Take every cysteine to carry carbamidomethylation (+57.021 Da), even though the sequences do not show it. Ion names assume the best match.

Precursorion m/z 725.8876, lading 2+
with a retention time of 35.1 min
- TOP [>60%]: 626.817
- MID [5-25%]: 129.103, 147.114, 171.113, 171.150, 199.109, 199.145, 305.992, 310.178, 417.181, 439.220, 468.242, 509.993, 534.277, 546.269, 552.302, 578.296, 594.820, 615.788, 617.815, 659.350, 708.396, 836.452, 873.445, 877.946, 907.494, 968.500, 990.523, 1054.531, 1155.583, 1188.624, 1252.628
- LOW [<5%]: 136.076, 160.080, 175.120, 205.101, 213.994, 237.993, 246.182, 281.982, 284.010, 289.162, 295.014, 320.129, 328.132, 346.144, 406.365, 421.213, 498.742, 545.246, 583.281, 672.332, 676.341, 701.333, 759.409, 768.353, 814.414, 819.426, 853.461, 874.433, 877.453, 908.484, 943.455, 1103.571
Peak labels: 147.114 is y1 | 310.178 is y2 | 439.220 is y3 | 552.302 is y4 | 708.396 is y6 | 836.452 is y7 | 907.494 is y8 | 1054.531 is y9 | 1155.583 is y10 | 578.296 is y10²⁺ | 1252.628 is y11 | 626.817 is y11²⁺ | 199.145 is b2 | 129.103 is y1-H2O | 421.213 is y3-H2O | 819.426 is y7-NH3 | 990.523 is y9-CH4SO | 1188.624 is y11-CH4SO | 594.820 is y11-CH4SO²⁺ | 617.815 is y11-H2O²⁺ | 171.150 is a2 | 171.113 is PT-CO internal | 199.109 is PT internal | 320.129 is TM(+15.99)A internal | 328.132 is PTM(+15.99)-H2O internal | 346.144 is PTM(+15.99) internal | 417.181 is PTM(+15.99)A internal | 136.076 is Y immonium
Possible sequences:
1. VVPTM(+15.99)AQGVIEYK [0.50]
2. VVPTM(+15.99)AQGVLEYK [0.50]
These differ only by I and L, which have the same mass.
Observed mass: 1449.761 Da

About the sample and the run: Sample from Homo sapiens. The fragmentation method was HCD.